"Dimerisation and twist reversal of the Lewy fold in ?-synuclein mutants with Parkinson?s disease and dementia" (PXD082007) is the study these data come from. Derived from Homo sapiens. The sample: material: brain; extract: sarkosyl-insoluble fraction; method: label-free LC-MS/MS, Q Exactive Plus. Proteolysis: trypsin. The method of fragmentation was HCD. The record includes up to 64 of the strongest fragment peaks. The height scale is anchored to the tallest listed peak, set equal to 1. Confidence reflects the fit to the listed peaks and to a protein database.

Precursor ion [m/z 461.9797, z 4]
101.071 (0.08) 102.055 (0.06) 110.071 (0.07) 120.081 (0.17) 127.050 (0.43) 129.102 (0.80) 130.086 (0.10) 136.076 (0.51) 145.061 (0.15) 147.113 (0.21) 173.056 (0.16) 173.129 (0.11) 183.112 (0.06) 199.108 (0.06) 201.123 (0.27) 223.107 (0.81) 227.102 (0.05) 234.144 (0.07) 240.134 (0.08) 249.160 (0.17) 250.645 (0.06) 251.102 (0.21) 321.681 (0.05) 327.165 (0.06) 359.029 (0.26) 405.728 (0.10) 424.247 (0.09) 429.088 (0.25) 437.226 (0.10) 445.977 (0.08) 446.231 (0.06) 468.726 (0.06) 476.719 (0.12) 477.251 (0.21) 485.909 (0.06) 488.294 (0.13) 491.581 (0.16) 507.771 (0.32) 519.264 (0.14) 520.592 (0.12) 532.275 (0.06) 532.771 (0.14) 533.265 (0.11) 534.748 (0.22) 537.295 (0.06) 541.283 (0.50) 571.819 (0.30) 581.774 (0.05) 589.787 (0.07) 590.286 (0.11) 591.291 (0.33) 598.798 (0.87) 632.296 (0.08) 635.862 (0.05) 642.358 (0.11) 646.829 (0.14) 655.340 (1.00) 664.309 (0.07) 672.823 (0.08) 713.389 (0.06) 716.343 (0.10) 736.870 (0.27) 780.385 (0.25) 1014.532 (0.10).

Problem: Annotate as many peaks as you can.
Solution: 101.071 [Imm-Q], 110.071 [Imm-H], 129.102 [y1-H2O], 130.086 [y1-NH3], 136.076 [Imm-Y], 145.061 [a2], 147.113 [y1], 173.056 [b2], 173.129 [int LS-CO], 183.112 [int LS-H2O], 201.123 [int LS], 223.107 [int SY-CO], 251.102 [int SY], 437.226 [y11³⁺], 477.251 [y8²⁺], 488.294 [y4], 491.581 [y12³⁺], 520.592 [y13³⁺], 532.275 [y9-H2O²⁺], 532.771 [y9-NH3²⁺], 541.283 [y9²⁺], 589.787 [y10-H2O²⁺], 590.286 [y10-NH3²⁺], 598.798 [y10²⁺], 646.829 [y11-NH3²⁺], 655.340 [y11²⁺], 736.870 [y12²⁺], 780.385 [y13²⁺]

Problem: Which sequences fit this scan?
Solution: GDLSYLDQGHRDGQRK - 0.99

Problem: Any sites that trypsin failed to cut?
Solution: 2 found, after R11 and R15.